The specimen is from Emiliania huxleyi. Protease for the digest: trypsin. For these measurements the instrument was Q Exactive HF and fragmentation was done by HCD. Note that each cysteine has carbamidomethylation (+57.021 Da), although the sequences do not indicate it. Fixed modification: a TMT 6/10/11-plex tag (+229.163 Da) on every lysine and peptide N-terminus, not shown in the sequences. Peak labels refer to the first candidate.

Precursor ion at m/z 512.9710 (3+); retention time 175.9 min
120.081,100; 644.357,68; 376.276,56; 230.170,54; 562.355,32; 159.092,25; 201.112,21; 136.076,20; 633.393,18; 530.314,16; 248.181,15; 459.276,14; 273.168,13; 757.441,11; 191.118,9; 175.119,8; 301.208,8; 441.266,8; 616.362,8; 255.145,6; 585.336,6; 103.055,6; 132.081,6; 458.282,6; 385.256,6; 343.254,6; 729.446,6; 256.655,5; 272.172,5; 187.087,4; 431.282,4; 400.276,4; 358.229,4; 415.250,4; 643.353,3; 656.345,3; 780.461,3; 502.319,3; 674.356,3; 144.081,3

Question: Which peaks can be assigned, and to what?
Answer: 376.276 -> y1, 562.355 -> y2, 633.393 -> y3, 780.461 -> y4, 301.208 -> b1, 358.229 -> b2, 459.276 -> b3, 530.314 -> b4, 644.357 -> b5, 757.441 -> b6, 273.168 -> y2-17(2+), 616.362 -> y3-17, 441.266 -> b3-18, 431.282 -> a3, 502.319 -> a4, 729.446 -> a6, 120.081 -> imm F, 159.092 -> imm W, 230.170 -> whole tag

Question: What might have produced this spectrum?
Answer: AGTANIFAWK
Conf.: secure